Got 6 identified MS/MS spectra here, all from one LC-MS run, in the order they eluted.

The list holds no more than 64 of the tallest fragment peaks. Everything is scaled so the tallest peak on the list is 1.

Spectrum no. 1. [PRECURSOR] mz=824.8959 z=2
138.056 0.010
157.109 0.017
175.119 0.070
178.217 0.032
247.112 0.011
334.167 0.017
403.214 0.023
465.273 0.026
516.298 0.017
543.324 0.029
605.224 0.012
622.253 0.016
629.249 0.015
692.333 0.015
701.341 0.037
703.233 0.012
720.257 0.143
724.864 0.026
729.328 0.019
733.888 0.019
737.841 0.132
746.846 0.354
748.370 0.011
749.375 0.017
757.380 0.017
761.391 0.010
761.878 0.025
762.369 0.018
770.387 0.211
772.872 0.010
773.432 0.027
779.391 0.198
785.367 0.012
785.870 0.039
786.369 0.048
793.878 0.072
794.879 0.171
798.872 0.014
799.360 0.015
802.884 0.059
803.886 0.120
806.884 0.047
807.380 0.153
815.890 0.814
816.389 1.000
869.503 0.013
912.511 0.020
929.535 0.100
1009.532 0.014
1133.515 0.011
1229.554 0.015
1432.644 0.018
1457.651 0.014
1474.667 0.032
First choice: RC[Carbamidomethyl]C[Carbamidomethyl]QDGVTRLPMR - firm
Mods: carbamidomethylation on C2 and carbamidomethylation on C3
Precursor mass error: +1.0 ppm
Precursor neutral mass: 1647.777 Da
Residues whose order the peaks leave open: C2-Q4, G6-R9, P11-M12
Peaks accounted for: {"y1-H2O": 157.11, "y1": 175.12, "y3": 403.21, "y8++": 465.27, "y4": 516.30, "b4": 605.22, "b5-NH3": 703.23, "b5": 720.26, "b12-NH3++": 729.33, "b12++": 737.84, "y12++": 746.85, "prec-H2O++": 815.89, "prec-NH3++": 816.39, "y8-NH3": 912.51, "y8": 929.54, "b10-NH3": 1229.55, "b12-NH3": 1457.65, "b12": 1474.67}

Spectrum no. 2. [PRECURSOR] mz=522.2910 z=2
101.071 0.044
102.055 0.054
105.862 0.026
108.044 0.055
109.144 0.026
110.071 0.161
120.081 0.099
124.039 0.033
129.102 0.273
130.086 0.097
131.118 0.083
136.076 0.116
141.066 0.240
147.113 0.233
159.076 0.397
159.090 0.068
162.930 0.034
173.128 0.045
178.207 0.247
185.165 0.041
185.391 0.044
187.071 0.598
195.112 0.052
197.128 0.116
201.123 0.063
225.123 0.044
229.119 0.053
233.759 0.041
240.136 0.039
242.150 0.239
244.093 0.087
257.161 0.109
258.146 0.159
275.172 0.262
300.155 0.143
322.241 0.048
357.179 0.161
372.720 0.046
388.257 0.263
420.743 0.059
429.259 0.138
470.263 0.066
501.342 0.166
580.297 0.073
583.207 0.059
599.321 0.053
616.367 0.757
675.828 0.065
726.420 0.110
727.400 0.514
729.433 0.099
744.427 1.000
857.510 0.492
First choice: GEIQDILQK - firm
Mods: none
Precursor mass error: +1.5 ppm
Precursor neutral mass: 1042.567 Da
Residues whose order the peaks leave open: G1-E2
Peaks accounted for: {"Q immonium": 101.07, "E immonium": 102.06, "y1-H2O": 129.10, "y1-NH3": 130.09, "y1": 147.11, "a2": 159.08, "b2": 187.07, "int(DI-CO)": 201.12, "int(DI)": 229.12, "int(IQ)": 242.15, "int(QD)": 244.09, "y2-H2O": 257.16, "y2-NH3": 258.15, "y2": 275.17, "b3": 300.16, "int(IQD)": 357.18, "y6++": 372.72, "y3": 388.26, "y7-NH3++": 420.74, "y7++": 429.26, "int(IQDI)": 470.26, "y4": 501.34, "y5": 616.37, "y6-H2O": 726.42, "y6-NH3": 727.40, "y6": 744.43, "y7": 857.51}

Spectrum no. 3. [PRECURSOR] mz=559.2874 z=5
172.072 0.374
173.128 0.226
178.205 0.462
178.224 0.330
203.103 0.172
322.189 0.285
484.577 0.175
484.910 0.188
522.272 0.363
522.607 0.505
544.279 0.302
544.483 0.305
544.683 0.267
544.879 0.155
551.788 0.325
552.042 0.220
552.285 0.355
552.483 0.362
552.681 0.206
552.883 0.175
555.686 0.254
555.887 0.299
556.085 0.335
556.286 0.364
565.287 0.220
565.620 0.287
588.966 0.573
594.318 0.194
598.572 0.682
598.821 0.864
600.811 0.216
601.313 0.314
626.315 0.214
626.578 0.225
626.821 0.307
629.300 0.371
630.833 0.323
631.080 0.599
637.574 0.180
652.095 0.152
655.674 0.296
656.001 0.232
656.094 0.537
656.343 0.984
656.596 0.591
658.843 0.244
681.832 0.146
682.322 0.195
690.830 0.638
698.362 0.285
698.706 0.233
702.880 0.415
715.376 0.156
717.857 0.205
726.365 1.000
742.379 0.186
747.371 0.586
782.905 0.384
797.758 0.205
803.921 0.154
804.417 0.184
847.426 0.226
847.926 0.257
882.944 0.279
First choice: GNTEGLQKSLAELGGHLDRHVEEFR - good
Mods: none
Precursor mass error: +0.2 ppm
Precursor neutral mass: 2791.401 Da
Residues whose order the peaks leave open: G1-N2, T3-E4, G5-K8, S9-L10, G14-H16, L17-E23, F24-R25
Peaks accounted for: {"b2": 172.07, "y2": 322.19, "y12+++": 484.58, "y12+++ isotope": 484.91, "y13+++": 522.27, "y13+++ isotope": 522.61, "prec-H2O^5": 555.69, "prec-NH3^5": 555.89, "prec-NH3^5 isotope": 556.09, "prec-NH3^5 2nd isotope": 556.29, "y14+++": 565.29, "y14+++ isotope": 565.62, "y15+++": 588.97, "y9++": 600.81, "y9++ isotope": 601.31, "y17+++": 655.67, "b7-H2O": 682.32, "y12++": 726.37, "y13++": 782.91, "y21+++": 797.76, "y14++": 847.43, "y14++ isotope": 847.93, "y15++": 882.94}

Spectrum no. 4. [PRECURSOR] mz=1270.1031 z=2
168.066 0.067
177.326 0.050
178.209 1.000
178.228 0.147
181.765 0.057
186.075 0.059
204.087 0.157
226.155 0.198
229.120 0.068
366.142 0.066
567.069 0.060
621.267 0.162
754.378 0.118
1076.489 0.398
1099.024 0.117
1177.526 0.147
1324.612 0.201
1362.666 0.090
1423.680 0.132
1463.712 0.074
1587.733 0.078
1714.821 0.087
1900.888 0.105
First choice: VENPKADAGAYVFTPNMIC[Carbamidomethyl]AGGEK - good
Mods: carbamidomethylation on C19
Precursor mass error: +1.3 ppm
Precursor neutral mass: 2538.192 Da
Residues whose order the peaks leave open: V1-E2, P4-A6, G9-Y11, P15-I18, C19-K24
Peaks accounted for: {"int(PK)": 226.16, "b2": 229.12, "y6": 621.27, "b7": 754.38, "y10": 1076.49, "y21++": 1099.02, "y11": 1177.53, "y12": 1324.61, "b13": 1362.67, "y13": 1423.68, "b14": 1463.71, "y16": 1714.82, "y18": 1900.89}

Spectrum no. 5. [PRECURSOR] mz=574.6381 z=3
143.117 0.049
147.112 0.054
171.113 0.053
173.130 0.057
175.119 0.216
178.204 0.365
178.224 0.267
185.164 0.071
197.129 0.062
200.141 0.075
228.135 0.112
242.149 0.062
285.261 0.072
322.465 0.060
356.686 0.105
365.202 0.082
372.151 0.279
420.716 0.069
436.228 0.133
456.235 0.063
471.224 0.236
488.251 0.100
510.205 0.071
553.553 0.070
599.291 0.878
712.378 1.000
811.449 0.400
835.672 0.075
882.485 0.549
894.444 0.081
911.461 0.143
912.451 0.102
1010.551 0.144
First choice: NEQVQIQAVLYNFR - firm
Mods: none
Precursor mass error: +1.6 ppm
Precursor neutral mass: 1720.892 Da
Residues whose order the peaks leave open: N1-Q3, Q5-I6, N12-F13
Peaks accounted for: {"int(AV-CO)": 143.12, "int(AV)": 171.11, "y1": 175.12, "int(QV-CO)": 200.14, "int(QV)": 228.14, "int(QI)": 242.15, "y5++": 356.69, "b3": 372.15, "y3": 436.23, "b4": 471.22, "y4": 599.29, "y5": 712.38, "y6": 811.45, "y7": 882.49, "b8-NH3": 894.44, "b8": 911.46, "y8": 1010.55}

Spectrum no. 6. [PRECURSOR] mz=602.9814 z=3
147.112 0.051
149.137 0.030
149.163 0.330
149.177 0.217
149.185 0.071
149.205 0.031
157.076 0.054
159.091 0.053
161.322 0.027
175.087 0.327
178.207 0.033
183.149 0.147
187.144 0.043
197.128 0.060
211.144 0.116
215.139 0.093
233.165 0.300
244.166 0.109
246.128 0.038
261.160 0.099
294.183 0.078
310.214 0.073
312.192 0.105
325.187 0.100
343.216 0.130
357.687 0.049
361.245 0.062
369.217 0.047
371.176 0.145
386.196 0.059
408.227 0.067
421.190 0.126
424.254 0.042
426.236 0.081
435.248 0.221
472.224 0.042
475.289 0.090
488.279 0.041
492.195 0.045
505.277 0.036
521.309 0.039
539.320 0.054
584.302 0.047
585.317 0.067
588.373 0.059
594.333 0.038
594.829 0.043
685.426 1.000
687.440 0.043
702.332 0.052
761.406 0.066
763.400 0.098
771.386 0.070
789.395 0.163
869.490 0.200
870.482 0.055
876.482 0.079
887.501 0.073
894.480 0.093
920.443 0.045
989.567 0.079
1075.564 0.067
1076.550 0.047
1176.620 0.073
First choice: FIC[Carbamidomethyl]PLTGMW[Oxidation]PINTLK - good; or FIC[Carbamidomethyl]PLTGM[Oxidation]WPINTLK - speculative
The doubt is over which residue is modified.
Mods: carbamidomethylation on C3 and oxidation on W9
Precursor mass error: +0.8 ppm
Precursor neutral mass: 1805.922 Da
Residues whose order the peaks leave open: F1-I2, P4-L5, T13-L14
Peaks accounted for (best match): {"y1": 147.11, "W immonium": 159.09, "int(PL-CO)": 183.15, "int(LT-CO)": 187.14, "int(LT-H2O)": 197.13, "int(PL)": 211.14, "int(LT)": 215.14, "a2": 233.17, "b2": 261.16, "int(PLT-H2O)": 294.18, "int(PLT)": 312.19, "int(PIN)": 325.19, "y6++": 343.22, "y3": 361.25, "int(PLTG)": 369.22, "int(IC[Carbamidomethyl]P)": 371.18, "b3": 421.19, "int(PINT)": 426.24, "y7-H2O++": 435.25, "int(C[Carbamidomethyl]PLT)": 472.22, "y4": 475.29, "int(TGMW[Oxidation])": 492.20, "int(PINTL)": 539.32, "y5": 588.37, "y6": 685.43, "int(PLTGMW[Oxidation])": 702.33, "a7": 761.41, "b7-H2O": 771.39, "b7": 789.40, "y7-H2O": 869.49, "y7-NH3": 870.48, "y7": 887.50, "b8": 920.44, "y9": 1075.56, "y10": 1176.62}

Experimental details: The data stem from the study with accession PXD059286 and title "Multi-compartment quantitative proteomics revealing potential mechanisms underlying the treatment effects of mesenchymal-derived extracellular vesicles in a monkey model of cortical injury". Sample species: Macaca mulatta. Aged female rhesus monkeys received a cortical injury to the hand area of primary motor cortex and were given intravenous vehicle (PBS) or mesenchymal stromal cell-derived extracellular vesicles; brain tissue, CSF and plasma proteomes were profiled over time. These runs are depleted plasma collected 14 days after injury, before the second infusion, from six monkeys. Conditions of this sample: material: depleted plasma; health: cortical injury of primary motor cortex; time: 14 days after injury (before second infusion). Digestion of the proteins employed trypsin. Tandem mass spectra were obtained on Orbitrap Fusion Lumos by means of HCD fragmentation.